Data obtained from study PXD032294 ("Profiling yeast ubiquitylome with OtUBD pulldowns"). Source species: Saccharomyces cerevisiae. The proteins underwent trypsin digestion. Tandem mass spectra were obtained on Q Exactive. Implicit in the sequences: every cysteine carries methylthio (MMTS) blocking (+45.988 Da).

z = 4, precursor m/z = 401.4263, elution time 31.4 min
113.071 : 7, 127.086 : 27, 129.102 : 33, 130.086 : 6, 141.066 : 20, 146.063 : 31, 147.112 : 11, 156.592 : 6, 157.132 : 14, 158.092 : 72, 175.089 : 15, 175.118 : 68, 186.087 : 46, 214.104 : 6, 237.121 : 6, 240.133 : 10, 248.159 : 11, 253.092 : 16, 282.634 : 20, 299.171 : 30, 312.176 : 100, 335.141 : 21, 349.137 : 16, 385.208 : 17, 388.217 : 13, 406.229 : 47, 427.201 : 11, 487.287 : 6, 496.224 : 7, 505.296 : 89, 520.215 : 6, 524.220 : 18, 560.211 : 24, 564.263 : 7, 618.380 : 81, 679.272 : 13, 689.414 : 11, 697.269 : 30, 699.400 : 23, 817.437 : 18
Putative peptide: [+42.0106]-MDRDHINDHDHR
Reliability: 0.99
Formula: C63H95N25O23S
Theoretical neutral mass: 1601.6753 Da
Precursor mass error: +0.5 ppm
Explained intensity: 43%
From protein: Protein SNA3 (SNA3, P14359)
Residues whose order the peaks leave open: M1-D4, I6-D8
Matched peaks: a1 146.06, y2^2 156.59, y1-NH3 158.09, y1 175.12, y3^2 214.10, int DH 253.09, y4^2 282.63, y2 312.18, b5^2 349.14, y3 427.20, b8^2 520.22, int DRDH 524.22, b4 560.21, y4 564.26, b5 697.27